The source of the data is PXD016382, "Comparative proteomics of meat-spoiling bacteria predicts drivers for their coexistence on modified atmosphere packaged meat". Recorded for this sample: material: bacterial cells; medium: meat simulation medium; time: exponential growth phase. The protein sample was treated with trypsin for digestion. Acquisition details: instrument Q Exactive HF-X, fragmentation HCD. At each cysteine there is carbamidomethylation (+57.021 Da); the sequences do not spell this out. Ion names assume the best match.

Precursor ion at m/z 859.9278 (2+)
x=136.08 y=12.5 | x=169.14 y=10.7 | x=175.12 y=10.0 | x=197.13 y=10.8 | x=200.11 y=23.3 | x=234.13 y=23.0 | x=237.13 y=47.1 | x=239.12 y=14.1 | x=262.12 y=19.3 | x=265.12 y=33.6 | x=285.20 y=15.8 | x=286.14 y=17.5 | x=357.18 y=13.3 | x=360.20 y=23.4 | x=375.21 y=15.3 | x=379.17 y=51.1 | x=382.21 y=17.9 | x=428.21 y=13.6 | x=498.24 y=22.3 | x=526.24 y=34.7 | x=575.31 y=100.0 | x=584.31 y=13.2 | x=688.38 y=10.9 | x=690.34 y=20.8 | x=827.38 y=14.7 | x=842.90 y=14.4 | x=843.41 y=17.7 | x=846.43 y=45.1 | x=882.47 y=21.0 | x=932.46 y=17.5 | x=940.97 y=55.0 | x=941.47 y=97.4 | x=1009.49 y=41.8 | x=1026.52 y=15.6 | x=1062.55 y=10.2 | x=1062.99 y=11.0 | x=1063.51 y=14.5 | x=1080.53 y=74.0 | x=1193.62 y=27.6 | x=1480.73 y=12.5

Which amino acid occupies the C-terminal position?
It is lysine (K).

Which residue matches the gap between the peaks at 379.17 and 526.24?
Observed 147.07, residue mass 147.07, matched to phenylalanine (F).

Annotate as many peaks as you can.
575.31 y5, 690.34 y6 +D, 846.43 y8 +GV, 1009.49 y9 +Y, 1080.53 y10 +A, 1193.62 y11 +I, 265.12 b2 +TY, 379.17 b3 +N, 526.24 b4 +F, 1063.51 y10-NH3, 237.13 a2, 498.24 a4, 234.13 internal NF-CO, 262.12 internal NF, 375.21 internal NFI, 136.08 Y immonium

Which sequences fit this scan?
TYNFIAYGVDPTTEK
Confidence: near certain, 99%

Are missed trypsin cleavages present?
Zero.